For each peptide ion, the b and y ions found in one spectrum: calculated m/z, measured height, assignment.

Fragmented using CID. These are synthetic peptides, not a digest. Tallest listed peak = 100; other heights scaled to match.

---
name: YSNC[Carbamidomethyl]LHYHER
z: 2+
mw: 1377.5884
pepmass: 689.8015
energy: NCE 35
masses: [251.103, 304.162, 365.146, 371.175, 388.163, 441.220, 507.732, 525.176, 538.224, 564.754, 604.284, 608.270, 638.260, 741.343, 775.319, 854.427, 938.383, 1014.457, 1075.441, 1128.500, 1204.484, 1215.532]
heights: [4, 10, 1, 2, 3, 53, 16, 15, 4, 49, 100, 44, 13, 100, 42, 30, 28, 17, 11, 7, 25, 1]
assignment: ["b2", "y2", "b3", "y5 2+", "b6 2+", "y3", "y7 2+", "b4", "b8 2+", "y8 2+", "y4", "y9 2+", "b5", "y5", "b6", "y6", "b7", "y7", "b8", "y8", "b9", "y9"]

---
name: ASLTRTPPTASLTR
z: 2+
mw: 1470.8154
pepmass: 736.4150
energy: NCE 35
masses: [272.160, 276.167, 364.208, 373.208, 373.214, 389.251, 421.740, 463.259, 472.264, 476.283, 529.309, 542.293, 547.320, 550.315, 598.835, 600.838, 630.357, 648.367, 649.359, 657.380, 727.410, 745.420, 824.462, 842.473, 925.510, 943.521, 996.547, 1083.579, 1099.622, 1196.663, 1200.670, 1297.711, 1313.754]
heights: [1, 2, 1, 2, 2, 2, 1, 1, 1, 3, 11, 5, 5, 3, 1, 2, 12, 4, 4, 5, 100, 4, 3, 47, 7, 21, 8, 5, 1, 5, 1, 7, 1]
assignment: ["b3", "y2", "b7 2+", "b4", "y7 2+", "y3", "y8 2+", "b9 2+", "y9 2+", "y4", "b5", "b11 2+", "y5", "y10 2+", "b12 2+", "y11 2+", "b6", "y6", "b13 2+", "y12 2+", "b7", "y7", "b8", "y8", "b9", "y9", "b10", "b11", "y10", "b12", "y11", "b13", "y12"]

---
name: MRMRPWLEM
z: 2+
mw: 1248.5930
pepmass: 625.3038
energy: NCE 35
masses: [279.101, 288.149, 392.185, 419.189, 429.715, 486.257, 550.778, 559.784, 575.290, 578.264, 672.343, 675.317, 831.418, 858.423, 962.459, 971.507, 1100.549, 1118.560]
heights: [1, 4, 1, 1, 5, 9, 45, 100, 11, 2, 1, 8, 3, 1, 11, 1, 1, 1]
assignment: ["y2", "b2", "y3", "b3", "b6 2+", "b7 2+", "b8 2+", "y8 2+", "b4", "y4", "b5", "y5", "y6", "b6", "y7", "b7", "b8", "y8"]

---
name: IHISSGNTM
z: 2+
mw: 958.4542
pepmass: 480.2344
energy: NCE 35
masses: [150.058, 226.137, 251.106, 251.150, 269.653, 298.164, 355.185, 364.234, 365.149, 405.709, 422.170, 451.266, 509.202, 538.298, 595.320, 596.234, 709.319, 709.363, 810.410, 846.377]
heights: [24, 1, 43, 43, 1, 1, 2, 20, 6, 97, 3, 11, 8, 6, 5, 13, 50, 50, 100, 1]
assignment: ["y1", "b4 2+", "y2", "b2", "b5 2+", "b6 2+", "b7 2+", "b3", "y3", "b8 2+", "y4", "b4", "y5", "b5", "b6", "y6", "y7", "b7", "b8", "y8"]